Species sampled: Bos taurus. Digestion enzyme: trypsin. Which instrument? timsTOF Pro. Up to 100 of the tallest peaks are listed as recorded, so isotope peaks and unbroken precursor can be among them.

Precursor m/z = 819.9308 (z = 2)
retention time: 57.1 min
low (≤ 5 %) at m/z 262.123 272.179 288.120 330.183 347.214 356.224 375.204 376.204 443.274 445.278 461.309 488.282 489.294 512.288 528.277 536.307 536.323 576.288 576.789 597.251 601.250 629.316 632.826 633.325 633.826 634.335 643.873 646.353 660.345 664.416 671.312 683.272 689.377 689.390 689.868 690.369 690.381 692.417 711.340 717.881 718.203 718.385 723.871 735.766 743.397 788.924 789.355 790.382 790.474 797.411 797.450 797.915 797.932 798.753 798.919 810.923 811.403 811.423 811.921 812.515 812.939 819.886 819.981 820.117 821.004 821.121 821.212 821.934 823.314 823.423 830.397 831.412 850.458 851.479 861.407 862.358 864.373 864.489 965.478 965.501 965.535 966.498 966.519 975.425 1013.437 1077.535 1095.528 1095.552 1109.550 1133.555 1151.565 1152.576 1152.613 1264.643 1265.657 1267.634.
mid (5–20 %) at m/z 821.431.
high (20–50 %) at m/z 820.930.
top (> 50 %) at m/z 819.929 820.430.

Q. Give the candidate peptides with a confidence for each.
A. [Carbamidomethyl]-FGLLGEDGEKTFLR
Estimated confidence: fairly confident, 85%
Alternative assignments: nothing close

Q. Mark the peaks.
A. 262.12 (b2), 347.21 (a3), 375.20 (b3), 376.20 (b3 isotope), 488.28 (b4), 536.32 (y4), 576.29 (y10++), 576.79 (y10++ isotope), 632.83 (y11++), 633.33 (y11++ isotope), 664.42 (y5), 689.38 (y12++), 717.88 (y13++), 718.39 (y13++ isotope), 723.87 (b13-H2O++), 810.92 (precursor-H2O++), 811.42 (precursor-NH3++), 811.92 (precursor-NH3++ isotope), 819.93 (precursor++), 820.43 (precursor++ isotope), 820.93 (precursor++ 2nd isotope), 965.50 (y8), 966.50 (y8 isotope), 975.43 (b9), 1077.54 (y9-NH3), 1133.56 (y10-H2O), 1151.57 (y10), 1152.58 (y10 isotope), 1264.64 (y11), 1265.66 (y11 isotope)

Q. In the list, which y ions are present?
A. y4, y5, y8, y10, y11, y12 and y13.

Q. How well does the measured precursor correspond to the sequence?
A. The calculated value is m/z 819.9279, and the resulting error is +3.5 ppm.

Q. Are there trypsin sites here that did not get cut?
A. 1, located after K10.

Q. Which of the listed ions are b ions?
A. b2, b3, b4 and b9.